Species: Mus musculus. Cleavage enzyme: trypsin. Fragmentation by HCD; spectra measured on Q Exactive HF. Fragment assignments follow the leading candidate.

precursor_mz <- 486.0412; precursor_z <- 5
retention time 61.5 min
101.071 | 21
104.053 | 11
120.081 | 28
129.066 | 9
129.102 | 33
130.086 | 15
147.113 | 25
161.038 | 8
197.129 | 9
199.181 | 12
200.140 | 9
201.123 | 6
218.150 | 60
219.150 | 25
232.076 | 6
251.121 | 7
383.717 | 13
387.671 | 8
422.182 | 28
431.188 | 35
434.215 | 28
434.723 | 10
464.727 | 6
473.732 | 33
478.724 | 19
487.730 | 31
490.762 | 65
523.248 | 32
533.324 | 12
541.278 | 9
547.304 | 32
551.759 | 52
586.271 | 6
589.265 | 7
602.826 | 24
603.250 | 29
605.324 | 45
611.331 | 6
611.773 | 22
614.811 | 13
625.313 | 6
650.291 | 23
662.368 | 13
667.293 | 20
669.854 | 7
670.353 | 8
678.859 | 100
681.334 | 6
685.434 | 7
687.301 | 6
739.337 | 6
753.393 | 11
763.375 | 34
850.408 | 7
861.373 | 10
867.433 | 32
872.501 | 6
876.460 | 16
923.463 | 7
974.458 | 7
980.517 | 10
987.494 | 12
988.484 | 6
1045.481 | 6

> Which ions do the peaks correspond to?
147.113: y1 +K, 218.150: y2 +A, 753.393: y6, 867.433: y7 +N, 980.517: y8 +I, 490.762: y8^2, 547.304: y9^2 +I, 611.331: y10^2 +Q, 687.301: b5, 387.671: b6^2 +S, 861.373: b7 +S, 431.188: b7^2, 974.458: b8 +L, 487.730: b8^2, 1045.481: b9 +A, 523.248: b9^2, 551.759: b10^2 +G, 667.293: b12^2 +CQ, 129.102: y1-H2O, 130.086: y1-NH3, 200.140: y2-H2O, 201.123: y2-NH3, 850.408: y7-NH3, 602.826: y10-NH3^2, 422.182: b7-H2O^2, 478.724: b8-H2O^2, 251.121: a2, 129.066: internal AG, 161.038: internal GC, 232.076: internal CQ, 434.215: internal NYR, 101.071: imm. Q, 104.053: imm. M, 120.081: imm. F

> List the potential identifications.
MFDRHSSLAGCQIINYRTDAK
Est. probability: 99%